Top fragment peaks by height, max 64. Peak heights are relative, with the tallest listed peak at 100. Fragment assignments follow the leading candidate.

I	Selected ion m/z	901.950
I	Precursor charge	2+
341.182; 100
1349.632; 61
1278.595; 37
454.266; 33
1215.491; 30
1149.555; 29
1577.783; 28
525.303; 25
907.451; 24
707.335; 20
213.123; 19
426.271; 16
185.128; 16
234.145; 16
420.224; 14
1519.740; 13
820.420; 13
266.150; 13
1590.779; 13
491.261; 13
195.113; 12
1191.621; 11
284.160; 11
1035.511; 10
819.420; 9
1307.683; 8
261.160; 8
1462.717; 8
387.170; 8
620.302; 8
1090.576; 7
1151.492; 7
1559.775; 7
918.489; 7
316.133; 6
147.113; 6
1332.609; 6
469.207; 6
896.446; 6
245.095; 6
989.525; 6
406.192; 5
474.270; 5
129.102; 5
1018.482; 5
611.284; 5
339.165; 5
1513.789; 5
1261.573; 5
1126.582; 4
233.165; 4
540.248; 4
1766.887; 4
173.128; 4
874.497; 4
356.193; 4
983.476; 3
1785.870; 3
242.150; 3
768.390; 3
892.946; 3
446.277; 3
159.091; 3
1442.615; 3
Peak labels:
y1 +K	147.113
y2 +S	234.145
y3 +W	420.224
y4 +A	491.261
y5 +E	620.302
y6 +S	707.335
y7 +L	820.420
y8 +S	907.451
y9 +Q	1035.511
y10 +N	1149.555
y11 +E	1278.595
y12 +A	1349.632
y13 +L	1462.717
y14 +G	1519.740
y15 +A	1590.779
b2 +[Delta:H(2)C(2)]-VS	213.123
b3 +A	284.160
b4 +G	341.182
b5 +L	454.266
b6 +A	525.303
b8 +EN	768.390
b9 +Q	896.446
b10 +S	983.476
y1-H2O	129.102
y9-NH3	1018.482
y11-NH3	1261.573
y12-NH3	1332.609
b2-H2O	195.113
b3-H2O	266.150
a2	185.128
a5	426.271
precursor-H2O(2+)	892.946
int AGL	242.150
imm(W)	159.091
First choice: [Delta:H(2)C(2)]-VSAGLAENQSLSEAWSK (prob. 80%)
Observed mass: 1801.885 Da

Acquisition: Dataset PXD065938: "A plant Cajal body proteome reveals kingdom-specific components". In terms of species, the sample is from Nicotiana benthamiana. The sample: material: leaf nuclear fractions and isolated Cajal bodies; extract: fluorescence-activated sorted nuclei and particles, crosslink reversed; method: label-free, Orbitrap Exploris 480, top20 HCD; pooled peak list. The protease used was trypsin. The software merged each recognised isotope cluster into one peak at charge 1.